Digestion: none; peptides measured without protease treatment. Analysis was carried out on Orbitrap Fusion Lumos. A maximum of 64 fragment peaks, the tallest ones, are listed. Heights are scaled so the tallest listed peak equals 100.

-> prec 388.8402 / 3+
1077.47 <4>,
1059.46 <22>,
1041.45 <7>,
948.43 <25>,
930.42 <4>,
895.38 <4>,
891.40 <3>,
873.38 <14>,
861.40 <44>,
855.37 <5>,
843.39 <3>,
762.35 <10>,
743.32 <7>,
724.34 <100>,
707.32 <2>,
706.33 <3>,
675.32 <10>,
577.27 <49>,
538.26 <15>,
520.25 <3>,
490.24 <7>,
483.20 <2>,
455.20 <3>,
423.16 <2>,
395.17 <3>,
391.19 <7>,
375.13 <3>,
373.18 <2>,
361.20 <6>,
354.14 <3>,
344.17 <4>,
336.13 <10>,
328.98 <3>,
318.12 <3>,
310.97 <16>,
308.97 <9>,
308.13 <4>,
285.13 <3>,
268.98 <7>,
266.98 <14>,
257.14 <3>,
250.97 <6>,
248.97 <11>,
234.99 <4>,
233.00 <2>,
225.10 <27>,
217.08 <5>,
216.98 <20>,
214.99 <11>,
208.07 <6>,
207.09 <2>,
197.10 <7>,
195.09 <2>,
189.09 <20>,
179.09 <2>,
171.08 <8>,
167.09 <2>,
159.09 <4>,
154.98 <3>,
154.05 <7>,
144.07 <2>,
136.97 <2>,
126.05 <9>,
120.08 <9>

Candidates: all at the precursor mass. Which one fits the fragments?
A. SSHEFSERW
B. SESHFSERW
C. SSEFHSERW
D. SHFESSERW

B. Per candidate, the matched b and y ions number 5 for A, 8 for B, 5 for C and 5 for D.

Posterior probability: 0.99
Peak labels: 361.20 y_2, 490.24 y_3, 577.27 y_4, 724.34 y_5, 861.40 y_6, 948.43 y_7, 1077.47 y_8, 217.08 b_2, 344.17 y_2-17, 706.33 y_5-18, 843.39 y_6-18, 930.42 y_7-18, 1059.46 y_8-18, 423.16 b_4-18, 189.09 a_2, 197.10 internal SH-28, 207.09 internal SH-18, 225.10 internal SH, 257.14 internal HF-28, 285.13 internal HF, 336.13 internal ESH-18, 354.14 internal ESH, 373.18 internal SER, 520.25 internal FSER, 120.08 imm. F, 159.09 imm. W